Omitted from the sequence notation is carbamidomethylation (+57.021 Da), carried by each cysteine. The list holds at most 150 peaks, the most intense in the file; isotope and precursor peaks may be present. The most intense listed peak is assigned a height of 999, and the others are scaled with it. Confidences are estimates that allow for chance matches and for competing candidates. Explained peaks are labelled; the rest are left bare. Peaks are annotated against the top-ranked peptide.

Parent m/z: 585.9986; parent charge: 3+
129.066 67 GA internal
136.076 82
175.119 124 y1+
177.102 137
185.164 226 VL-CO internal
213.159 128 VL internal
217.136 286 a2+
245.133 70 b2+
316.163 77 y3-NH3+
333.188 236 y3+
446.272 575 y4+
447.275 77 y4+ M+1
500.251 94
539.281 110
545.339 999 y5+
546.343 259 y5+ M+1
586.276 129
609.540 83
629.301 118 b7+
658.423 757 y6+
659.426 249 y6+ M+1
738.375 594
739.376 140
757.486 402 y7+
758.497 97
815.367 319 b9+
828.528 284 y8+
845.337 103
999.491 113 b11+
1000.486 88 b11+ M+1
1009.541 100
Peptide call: MIGGAAQADLAVLVISAR
Reliability: 0.99
Mods: none; Monoisotopic mass: 1754.9713 Da; Share of listed intensity explained: 77%; Bond coverage: 10 of 17; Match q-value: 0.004; Precursor neutral mass: 1754.974 Da; Peptide ends: one end was not made by the enzyme; Order not shown by the fragments: M1-I2, G3-Q7, A8-D9, S16-A17

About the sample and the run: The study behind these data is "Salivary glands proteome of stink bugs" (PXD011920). Recorded for this sample: material: salivary glands (mature females); extract: soluble protein, trypsin digest. Proteins were proteolysed with trypsin. Data were collected on Q Exactive Plus.